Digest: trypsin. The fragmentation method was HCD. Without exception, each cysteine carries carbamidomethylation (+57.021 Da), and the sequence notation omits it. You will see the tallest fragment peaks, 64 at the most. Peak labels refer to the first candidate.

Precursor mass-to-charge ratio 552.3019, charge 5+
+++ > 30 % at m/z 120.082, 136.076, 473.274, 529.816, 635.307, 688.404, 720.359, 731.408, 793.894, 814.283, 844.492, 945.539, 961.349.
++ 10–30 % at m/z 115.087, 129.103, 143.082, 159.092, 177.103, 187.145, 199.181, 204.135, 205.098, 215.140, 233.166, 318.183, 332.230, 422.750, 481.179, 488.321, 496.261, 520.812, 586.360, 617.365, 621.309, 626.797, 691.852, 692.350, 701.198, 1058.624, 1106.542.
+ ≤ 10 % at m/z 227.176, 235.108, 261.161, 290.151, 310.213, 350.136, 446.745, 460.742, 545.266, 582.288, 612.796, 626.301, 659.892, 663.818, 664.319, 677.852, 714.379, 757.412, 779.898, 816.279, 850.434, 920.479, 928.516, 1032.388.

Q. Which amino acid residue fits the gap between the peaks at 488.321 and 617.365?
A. The distance between the peaks is 129.044, which fits the residue mass of glutamate (E), 129.043.

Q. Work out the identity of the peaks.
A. 120.082 (imm. F), 129.103 (y1-H2O), 136.076 (imm. Y), 159.092 (imm. W), 177.103 (int. GF-CO), 187.145 (int. LT-CO), 199.181 (int. IL-CO), 204.135 (y2), 205.098 (int. GF), 215.140 (int. LT), 227.176 (int. IL), 233.166 (int. FI-CO), 235.108 (int. AY), 261.161 (int. FI), 318.183 (int. IGF), 332.230 (y3), 350.136 (int. YAD), 422.750 (y8++), 460.742 (b7++), 473.274 (y9++), 488.321 (y5), 496.261 (b8++), 520.812 (y10-H2O++), 529.816 (y10++), 545.266 (b9-NH3++), 586.360 (y11++), 617.365 (y6), 626.301 (b10-H2O++), 626.797 (b10-NH3++), 635.307 (b10++), 659.892 (y12++), 688.404 (y13++), 691.852 (b11++), 692.350 (b11++ isotope), 714.379 (b18+++), 720.359 (b12++), 731.408 (y7), 757.412 (b6), 793.894 (b13++), 844.492 (y8), 850.434 (b14++), 920.479 (b7), 928.516 (y9-NH3), 945.539 (y9), 1058.624 (y10), 1106.542 (b9)

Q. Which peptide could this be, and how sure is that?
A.
1. WKRSQAYADYIGFILTLNEGVKGK [99%]

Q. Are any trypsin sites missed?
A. 3 missed, following K2, R3 and K22.